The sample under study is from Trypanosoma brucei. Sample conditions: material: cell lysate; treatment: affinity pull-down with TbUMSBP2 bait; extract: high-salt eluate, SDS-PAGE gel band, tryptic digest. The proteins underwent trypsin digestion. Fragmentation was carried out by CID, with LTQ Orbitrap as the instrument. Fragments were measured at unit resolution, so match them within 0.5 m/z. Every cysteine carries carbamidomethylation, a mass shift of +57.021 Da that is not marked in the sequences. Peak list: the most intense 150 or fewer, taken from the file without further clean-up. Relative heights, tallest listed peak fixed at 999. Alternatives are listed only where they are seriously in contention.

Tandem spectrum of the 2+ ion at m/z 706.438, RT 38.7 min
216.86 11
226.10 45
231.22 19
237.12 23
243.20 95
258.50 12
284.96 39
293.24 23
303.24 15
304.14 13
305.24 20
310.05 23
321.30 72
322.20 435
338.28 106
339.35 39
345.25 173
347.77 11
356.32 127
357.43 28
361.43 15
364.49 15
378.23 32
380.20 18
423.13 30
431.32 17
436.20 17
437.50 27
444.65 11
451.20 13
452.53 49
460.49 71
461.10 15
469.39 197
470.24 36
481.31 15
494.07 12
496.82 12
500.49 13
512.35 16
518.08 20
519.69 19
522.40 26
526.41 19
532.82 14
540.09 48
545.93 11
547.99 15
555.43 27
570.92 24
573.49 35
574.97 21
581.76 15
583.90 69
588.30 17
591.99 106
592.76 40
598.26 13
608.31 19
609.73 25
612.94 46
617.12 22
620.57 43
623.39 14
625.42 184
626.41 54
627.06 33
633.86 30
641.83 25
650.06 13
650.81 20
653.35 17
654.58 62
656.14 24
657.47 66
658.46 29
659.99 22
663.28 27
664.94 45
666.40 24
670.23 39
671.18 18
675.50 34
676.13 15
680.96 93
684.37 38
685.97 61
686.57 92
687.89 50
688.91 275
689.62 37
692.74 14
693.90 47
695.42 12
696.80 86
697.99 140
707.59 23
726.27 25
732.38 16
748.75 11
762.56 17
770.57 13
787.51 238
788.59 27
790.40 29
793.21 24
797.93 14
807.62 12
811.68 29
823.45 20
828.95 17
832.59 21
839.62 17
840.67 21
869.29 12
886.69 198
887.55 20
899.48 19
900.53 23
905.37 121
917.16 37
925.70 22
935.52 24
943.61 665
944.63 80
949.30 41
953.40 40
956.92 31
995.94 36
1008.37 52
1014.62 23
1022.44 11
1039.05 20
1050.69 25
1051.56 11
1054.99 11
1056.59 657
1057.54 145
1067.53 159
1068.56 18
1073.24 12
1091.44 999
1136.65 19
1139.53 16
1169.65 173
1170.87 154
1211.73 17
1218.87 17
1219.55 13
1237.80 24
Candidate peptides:
1. NKLLGVTLLDGLR | 99%
Formula: C63H114N18O18 | Backbone bonds with an ion: 9 of 12 | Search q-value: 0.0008 | Measured neutral mass: 1410.861 Da | Order not fixed by the main ion series: N1-K2, L9-D10, G11-L12
Peak assignments:
- 226.10: b2-NH3
- 243.20: b2
- 338.28: b3-H2O
- 345.25: y3
- 356.32: b3
- 357.43: b3 isotope
- 469.39: b4
- 470.24: b4 isotope
- 555.43: y5-H2O
- 573.49: y5
- 625.42: b6
- 626.41: b6 isotope
- 686.57: y6
- 787.51: y7
- 788.59: y7 isotope
- 886.69: y8
- 887.55: y8 isotope
- 943.61: y9
- 944.63: y9 isotope
- 1050.69: b10-NH3
- 1051.56: b10-NH3 isotope
- 1056.59: y10
- 1057.54: y10 isotope
- 1169.65: y11
- 1237.80: b12